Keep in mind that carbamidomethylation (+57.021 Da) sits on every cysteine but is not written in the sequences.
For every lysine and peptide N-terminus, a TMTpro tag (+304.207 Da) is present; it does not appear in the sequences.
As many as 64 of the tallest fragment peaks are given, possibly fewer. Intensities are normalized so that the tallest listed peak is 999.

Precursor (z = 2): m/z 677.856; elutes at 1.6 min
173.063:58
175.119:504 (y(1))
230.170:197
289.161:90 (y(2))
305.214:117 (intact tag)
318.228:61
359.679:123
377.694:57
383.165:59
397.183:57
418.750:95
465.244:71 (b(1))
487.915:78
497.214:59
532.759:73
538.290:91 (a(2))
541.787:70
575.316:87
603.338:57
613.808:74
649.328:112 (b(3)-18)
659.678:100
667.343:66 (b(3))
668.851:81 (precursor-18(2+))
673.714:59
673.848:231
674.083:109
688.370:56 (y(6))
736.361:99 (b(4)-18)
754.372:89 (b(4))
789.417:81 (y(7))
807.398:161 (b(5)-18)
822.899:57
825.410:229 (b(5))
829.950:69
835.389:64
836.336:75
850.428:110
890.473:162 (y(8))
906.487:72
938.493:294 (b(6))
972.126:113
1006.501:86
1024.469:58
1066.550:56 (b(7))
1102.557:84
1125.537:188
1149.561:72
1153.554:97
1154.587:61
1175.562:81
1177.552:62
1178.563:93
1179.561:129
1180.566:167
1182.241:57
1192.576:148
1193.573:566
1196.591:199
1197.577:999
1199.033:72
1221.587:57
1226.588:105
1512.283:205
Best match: CTTSAIQNR - very high, 99%
PTMs: only the fixed ones
Chemical formula: C48[13C]7H96N16[15N]2O19S
Calculated mass: 1353.6995 Da
Intensity explained: 29%
Protein match: ATP-citrate synthase (ACLY, P53396)
Residues: 20-28
Protein's organism: Homo sapiens
Observed mass: 1353.697 Da
Order not shown by the fragments: none

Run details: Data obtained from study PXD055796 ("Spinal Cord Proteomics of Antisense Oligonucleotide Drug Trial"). Derived from Homo sapiens. The sample: run type: fraction series; material: spinal cord tissue; extract: high-pH reversed-phase peptide fraction; fraction: 62. The protease used was trypsin. MS2 spectra: HCD, acquired on Orbitrap Astral.